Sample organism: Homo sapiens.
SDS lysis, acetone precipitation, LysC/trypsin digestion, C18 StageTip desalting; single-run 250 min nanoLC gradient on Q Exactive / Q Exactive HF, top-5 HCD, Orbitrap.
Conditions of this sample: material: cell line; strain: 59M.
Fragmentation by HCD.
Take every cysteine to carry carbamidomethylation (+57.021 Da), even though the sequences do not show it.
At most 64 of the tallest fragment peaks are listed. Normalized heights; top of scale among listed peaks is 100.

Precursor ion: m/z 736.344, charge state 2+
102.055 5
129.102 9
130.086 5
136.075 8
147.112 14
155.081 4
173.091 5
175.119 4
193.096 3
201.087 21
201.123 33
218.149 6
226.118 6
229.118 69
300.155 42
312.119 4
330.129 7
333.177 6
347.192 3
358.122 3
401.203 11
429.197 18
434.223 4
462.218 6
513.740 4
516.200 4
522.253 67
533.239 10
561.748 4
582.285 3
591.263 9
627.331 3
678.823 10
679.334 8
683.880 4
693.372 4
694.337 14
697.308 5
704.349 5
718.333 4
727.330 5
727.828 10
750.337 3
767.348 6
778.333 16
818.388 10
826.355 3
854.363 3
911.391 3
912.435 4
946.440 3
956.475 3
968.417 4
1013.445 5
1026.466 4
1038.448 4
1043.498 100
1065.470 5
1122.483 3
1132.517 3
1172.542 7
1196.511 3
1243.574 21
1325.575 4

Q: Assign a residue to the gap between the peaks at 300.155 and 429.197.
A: Observed difference: 129.042. Matching residue: glutamate (E). Residue mass: 129.043.

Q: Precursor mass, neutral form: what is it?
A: Evaluating 2 × (m/z − 1.00728) gives 1470.673 Da.

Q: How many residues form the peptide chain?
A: Length: 13 residues.

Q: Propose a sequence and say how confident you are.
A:
1. VEAEPQNIEDEAK, probability 0.90

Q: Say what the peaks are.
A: 1043.50 y9+ | 229.12 b2+ | 522.25 y9++ | 300.16 b3+ | 201.12 a2+ | 1243.57 y11+ | 201.09 internal EA | 429.20 b4+ | 147.11 y1+ | 401.20 a4+ | 818.39 y7+ | 727.83 prec-NH3++ | 591.26 y5+ | 129.10 y1-H2O+ | 1172.54 y10+ | 330.13 internal EAE | 218.15 y2+ | 226.12 internal PQ | 462.22 y4+ | 173.09 internal EA-CO | 704.35 y6+ | 102.06 imm E | 130.09 y1-NH3+ | 1325.58 b12+ | 1026.47 y9-NH3+ | 513.74 y9-NH3++ | 312.12 internal EAE-H2O | 946.44 y8+ | 347.19 y3+ | 582.29 internal PQNIE | 750.34 b7-H2O+

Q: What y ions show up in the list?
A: y1, y2, y3, y4, y5, y6, y7, y8, y9, y10 and y11.

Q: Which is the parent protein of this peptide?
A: Aspartyl/asparaginyl beta-hydroxylase (ASPH, Q12797), residues 136 to 148.

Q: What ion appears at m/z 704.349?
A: At m/z 704.349: y6+, corresponding to the last 6 residues (IEDEAK), charge 1+.

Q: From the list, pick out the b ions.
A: b2, b3, b4 and b12.